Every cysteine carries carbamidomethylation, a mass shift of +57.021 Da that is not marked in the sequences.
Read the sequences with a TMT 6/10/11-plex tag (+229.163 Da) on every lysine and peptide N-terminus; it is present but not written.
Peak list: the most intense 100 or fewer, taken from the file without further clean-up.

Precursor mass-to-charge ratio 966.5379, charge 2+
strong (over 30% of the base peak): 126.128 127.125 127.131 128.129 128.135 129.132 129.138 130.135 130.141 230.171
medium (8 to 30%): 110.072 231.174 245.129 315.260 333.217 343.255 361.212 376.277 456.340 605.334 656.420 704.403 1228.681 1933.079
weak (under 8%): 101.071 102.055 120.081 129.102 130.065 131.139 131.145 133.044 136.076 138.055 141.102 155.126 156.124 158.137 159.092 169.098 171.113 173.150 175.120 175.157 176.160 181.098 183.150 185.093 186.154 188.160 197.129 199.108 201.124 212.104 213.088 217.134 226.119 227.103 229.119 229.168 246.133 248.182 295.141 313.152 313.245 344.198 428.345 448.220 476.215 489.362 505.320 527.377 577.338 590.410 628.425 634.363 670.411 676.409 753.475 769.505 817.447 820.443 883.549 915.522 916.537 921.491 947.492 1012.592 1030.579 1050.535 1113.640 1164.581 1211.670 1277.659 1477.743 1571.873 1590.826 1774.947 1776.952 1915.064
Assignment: MPFVPTNYYTLK
Assignment confidence: confident
Modifications: only the fixed ones | Chemical formula: C87[13C]8H144N16[15N]2O22S | Calculated mass: 1931.0632 Da | Intensity explained: 74% | Organism: Homo sapiens | Observed mass: 1931.061 Da
Ion assignments:
230.171	intact tag
129.132	reporter
130.135	reporter
128.129	reporter
127.131	reporter
130.141	reporter
129.138	reporter
126.128	reporter
127.125	reporter
128.135	reporter
376.277	y1
361.212	b1
333.217	a1
1228.681	y8
605.334	b3
231.174	intact tag iso1
704.403	b4
120.081	Imm-F
590.410	y3
489.362	y2
136.076	Imm-Y
676.409	a4
577.338	a3
753.475	y4
313.152	int(PTN)
1571.873	y11
131.139	reporter
916.537	y5
476.215	int(PTNY)
344.198	int(PFV)
131.145	reporter
1030.579	y6
295.141	int(PTN-H2O)

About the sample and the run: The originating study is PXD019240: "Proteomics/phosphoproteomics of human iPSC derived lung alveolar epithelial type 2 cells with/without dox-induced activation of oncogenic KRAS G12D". In terms of species, the sample is from Homo sapiens. Experimental condition: strain: iPSC line with NKX2-1 GFP and SFTPC tdTomato reporters; material: iPSC-derived alveolar epithelial type 2 cells; genotype: doxycycline-inducible KRAS G12D in AAVS1; extract: whole proteome; tmt mix: doxycycline vs vehicle. Protein cleavage by trypsin. Mass spectrometer: Q Exactive HF-X. Processing: isotope clusters collapsed and converted to charge 1; other peaks left as measured.